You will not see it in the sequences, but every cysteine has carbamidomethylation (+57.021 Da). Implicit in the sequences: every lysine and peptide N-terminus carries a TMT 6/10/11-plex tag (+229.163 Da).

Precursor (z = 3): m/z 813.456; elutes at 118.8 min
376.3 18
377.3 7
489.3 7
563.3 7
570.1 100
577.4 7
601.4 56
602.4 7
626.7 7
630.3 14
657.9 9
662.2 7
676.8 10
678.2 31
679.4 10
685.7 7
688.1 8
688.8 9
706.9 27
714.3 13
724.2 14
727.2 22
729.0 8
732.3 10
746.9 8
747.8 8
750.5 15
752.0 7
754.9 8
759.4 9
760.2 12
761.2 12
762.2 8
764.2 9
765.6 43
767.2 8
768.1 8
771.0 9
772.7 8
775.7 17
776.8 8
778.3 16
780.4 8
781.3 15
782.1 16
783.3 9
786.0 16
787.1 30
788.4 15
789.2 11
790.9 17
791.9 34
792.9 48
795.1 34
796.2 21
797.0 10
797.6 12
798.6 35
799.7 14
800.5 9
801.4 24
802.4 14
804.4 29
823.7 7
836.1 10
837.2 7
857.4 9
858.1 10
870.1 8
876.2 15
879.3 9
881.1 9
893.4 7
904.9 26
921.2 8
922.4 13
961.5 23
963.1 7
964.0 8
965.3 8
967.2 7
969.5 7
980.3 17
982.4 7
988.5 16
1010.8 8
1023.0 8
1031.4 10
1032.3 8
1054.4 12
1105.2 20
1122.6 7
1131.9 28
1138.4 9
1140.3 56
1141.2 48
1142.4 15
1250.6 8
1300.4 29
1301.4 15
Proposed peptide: TSVLYQYTDGKFNSK
Chance of being right: 0.99
Modifications: only the fixed ones
Molecular formula: C103[13C]12H179N22[15N]3O32
Intensity explained: 18%
Bonds covered: 10 of 14
Protein's organism: Homo sapiens
Precursor neutral mass: 2437.346 Da
Residues the ladder does not order: T1-V3, T8-D9, G10-K11
Identified fragments:
376.3 → y1+
489.3 → a3+
570.1 → y6++
577.4 → y3+
630.3 → b4+
678.2 → y8++
759.4 → y9++
823.7 → y10++
858.1 → b11++
904.9 → y11++
961.5 → y12++
988.5 → b13++
1023.0 → b14-H2O++

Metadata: organism=Homo sapiens. Sample details: run type: fraction series; material: hiPSC-derived pancreatic endocrine cells and adult pancreatic islets (mixed in TMT pool); extract: basic pH reversed-phase peptide fraction. Enzyme: trypsin. Instrument = Orbitrap Fusion; fragmentation = CID. Fragments were measured at unit resolution, so match them within 0.5 m/z.